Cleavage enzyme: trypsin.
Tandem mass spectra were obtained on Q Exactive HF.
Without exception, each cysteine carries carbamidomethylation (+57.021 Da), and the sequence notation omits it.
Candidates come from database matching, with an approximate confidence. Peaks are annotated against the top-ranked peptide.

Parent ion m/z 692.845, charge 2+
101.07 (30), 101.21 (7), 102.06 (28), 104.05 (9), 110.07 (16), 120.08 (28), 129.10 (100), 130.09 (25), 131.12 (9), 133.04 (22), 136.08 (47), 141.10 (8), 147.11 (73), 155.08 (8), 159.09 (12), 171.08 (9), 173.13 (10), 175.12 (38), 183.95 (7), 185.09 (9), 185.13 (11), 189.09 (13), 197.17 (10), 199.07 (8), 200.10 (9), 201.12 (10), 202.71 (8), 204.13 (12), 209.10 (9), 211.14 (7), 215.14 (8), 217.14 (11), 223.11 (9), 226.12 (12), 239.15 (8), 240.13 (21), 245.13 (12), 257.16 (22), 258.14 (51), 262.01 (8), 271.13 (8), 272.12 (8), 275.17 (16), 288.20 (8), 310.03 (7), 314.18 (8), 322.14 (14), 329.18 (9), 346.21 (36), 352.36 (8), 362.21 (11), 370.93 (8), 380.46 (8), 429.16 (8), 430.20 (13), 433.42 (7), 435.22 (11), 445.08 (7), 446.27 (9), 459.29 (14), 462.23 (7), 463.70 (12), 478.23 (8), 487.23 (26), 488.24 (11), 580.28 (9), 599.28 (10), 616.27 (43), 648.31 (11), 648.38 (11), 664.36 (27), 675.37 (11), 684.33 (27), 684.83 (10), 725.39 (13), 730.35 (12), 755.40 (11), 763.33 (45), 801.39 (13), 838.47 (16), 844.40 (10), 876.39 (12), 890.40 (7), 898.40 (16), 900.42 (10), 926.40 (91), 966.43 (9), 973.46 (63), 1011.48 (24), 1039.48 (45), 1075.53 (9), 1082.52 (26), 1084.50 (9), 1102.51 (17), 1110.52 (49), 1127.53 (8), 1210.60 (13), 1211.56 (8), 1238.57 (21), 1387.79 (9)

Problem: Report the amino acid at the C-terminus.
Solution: K (lysine).

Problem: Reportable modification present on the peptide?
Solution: No, none.

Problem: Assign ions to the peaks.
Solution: imm. Q = 101.07; imm. F = 120.08; y1-H2O = 129.10; y1-NH3 = 130.09; imm. Y = 136.08; y1 = 147.11; y2-H2O = 257.16; y2-NH3 = 258.14; y2 = 275.17; y3-NH3 = 329.18; y3 = 346.21; b4 = 430.20; y4 = 459.29; b8++ = 463.70; b6 = 616.27; precursor-NH3++ = 684.33; b7 = 763.33; a8 = 898.40; b8 = 926.40; a9 = 1011.48; b9 = 1039.48; a10 = 1082.52; b10 = 1110.52; b11 = 1238.57

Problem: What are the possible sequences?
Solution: SRADADFYIAQK
Match probability: 0.99